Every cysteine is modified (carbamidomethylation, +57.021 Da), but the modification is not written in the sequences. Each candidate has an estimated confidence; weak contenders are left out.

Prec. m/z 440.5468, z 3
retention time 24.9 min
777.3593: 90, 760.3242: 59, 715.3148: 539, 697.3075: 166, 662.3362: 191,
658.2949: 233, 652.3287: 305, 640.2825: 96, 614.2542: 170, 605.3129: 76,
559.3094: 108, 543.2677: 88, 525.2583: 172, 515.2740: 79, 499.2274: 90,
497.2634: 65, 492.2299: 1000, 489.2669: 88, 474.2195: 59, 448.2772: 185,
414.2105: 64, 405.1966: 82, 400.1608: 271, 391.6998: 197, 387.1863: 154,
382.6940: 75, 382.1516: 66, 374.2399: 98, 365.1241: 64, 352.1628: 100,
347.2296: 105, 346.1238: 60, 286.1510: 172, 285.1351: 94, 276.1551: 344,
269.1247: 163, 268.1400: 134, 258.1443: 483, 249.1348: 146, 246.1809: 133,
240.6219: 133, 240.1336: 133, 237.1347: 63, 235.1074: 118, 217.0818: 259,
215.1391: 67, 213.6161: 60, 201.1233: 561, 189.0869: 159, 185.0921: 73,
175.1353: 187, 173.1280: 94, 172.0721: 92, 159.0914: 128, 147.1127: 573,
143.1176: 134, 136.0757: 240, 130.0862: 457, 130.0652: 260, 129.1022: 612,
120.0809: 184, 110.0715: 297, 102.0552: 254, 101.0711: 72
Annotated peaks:
- a(1), 102.0552
- y(1)-H2O, 129.1022
- y(1)-NH3, 130.0862
- y(1), 147.1127
- immonium W, 159.0914
- LS-CO internal, 173.1280
- SE-CO internal, 189.0869
- LS internal, 201.1233
- SE internal, 217.0818
- y(2)-H2O, 258.1443
- b(2)-H2O, 268.1400
- b(2)-NH3, 269.1247
- y(2), 276.1551
- b(2), 286.1510
- SEE internal, 346.1238
- y(3)-H2O, 387.1863
- y(3), 405.1966
- y(4)-H2O, 474.2195
- y(4), 492.2299
- a(4), 515.2740
- b(4)-H2O, 525.2583
- b(4), 543.2677
- y(5), 605.3129
- b(5)-H2O, 640.2825
- b(5), 658.2949
- y(6), 662.3362
- b(6)-H2O, 697.3075
- b(6), 715.3148
- y(7), 777.3593
Proposed sequence: ERWAN[Deamidated]GLSEEK
ID confidence: high
Molecular formula: C56H86N16O21; Theoretical neutral mass: 1318.6153 Da; Precursor error: +2.4 ppm; Matched intensity: 62%; Bonds covered: 8 of 10; Species: Homo sapiens; Order not fixed by the main ion series: E1-R2, W3-A4

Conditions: Sampled organism(s): Homo sapiens. Sample conditions: method: Q Exactive, LC-MS/MS. Protease for the digest: trypsin. Fragmentation | HCD.